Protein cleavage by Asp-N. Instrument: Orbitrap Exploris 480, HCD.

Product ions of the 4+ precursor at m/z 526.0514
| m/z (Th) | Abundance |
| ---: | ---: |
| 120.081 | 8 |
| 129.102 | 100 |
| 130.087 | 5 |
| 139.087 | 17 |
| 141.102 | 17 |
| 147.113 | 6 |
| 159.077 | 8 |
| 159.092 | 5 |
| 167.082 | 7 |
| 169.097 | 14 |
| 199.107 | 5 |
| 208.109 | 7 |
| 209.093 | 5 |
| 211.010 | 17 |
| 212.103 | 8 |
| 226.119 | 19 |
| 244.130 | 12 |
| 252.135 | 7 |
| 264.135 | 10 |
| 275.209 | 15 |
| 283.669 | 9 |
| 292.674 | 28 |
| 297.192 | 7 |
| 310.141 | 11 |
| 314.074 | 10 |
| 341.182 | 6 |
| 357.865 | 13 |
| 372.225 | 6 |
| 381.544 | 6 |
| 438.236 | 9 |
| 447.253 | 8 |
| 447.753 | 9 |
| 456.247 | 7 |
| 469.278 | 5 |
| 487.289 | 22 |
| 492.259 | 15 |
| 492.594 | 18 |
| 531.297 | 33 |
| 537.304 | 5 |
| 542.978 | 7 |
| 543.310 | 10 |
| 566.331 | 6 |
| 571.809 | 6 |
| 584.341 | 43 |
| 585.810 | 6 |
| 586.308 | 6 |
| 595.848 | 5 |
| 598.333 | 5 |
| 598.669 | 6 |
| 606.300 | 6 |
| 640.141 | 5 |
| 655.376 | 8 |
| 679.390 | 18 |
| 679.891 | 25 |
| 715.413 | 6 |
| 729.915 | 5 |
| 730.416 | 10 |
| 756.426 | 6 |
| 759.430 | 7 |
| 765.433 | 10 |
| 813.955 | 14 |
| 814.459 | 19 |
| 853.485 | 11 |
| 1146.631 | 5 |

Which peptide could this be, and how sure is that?
- DKKPPPGAVKVMPTAPPDKK | almost certain

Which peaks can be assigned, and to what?
ion	m/z
y1-H2O	129.10
y1-NH3	130.09
y1	147.11
b2-H2O	226.12
b2	244.13
internal PPG	252.14
y2	275.21
b5^2	283.67
y5^2	292.67
internal PPD	310.14
internal PDK	341.18
b3	372.23
internal PPDK	438.24
b4	469.28
y4	487.29
b5	566.33
y5	584.34
y6	655.38
y7	756.43
b15^2	759.43
y8	853.49

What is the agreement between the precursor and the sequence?
Theoretical m/z = 526.0514, thus error = 0.0 ppm.

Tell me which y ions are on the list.
y1, y2, y4, y5, y6, y7 and y8.

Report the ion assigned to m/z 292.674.
What appears at m/z 292.674 is y5^2, namely the last 5 residues (PPDKK), charge 2+.